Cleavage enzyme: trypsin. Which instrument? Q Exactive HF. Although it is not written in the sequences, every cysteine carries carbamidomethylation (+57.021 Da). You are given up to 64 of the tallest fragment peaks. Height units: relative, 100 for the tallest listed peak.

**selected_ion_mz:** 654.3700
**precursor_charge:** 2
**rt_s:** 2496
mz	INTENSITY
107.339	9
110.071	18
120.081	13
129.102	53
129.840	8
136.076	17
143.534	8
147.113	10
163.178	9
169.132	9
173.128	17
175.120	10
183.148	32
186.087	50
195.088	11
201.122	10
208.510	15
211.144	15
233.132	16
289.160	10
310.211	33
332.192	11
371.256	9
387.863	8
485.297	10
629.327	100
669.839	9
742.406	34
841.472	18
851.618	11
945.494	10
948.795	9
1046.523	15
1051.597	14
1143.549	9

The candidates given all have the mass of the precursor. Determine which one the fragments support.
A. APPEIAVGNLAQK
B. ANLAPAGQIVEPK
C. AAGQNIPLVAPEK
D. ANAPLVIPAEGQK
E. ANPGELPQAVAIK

Option D: ANAPLVIPAEGQK.

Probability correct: 0.99
Annotated peaks: 147.113 (y1) | 332.192 (y3) | 629.327 (y6) | 742.406 (y7) | 841.472 (y8) | 1051.597 (y10) | 186.087 (b2) | 129.102 (y1-H2O) | 310.211 (internal-PLV)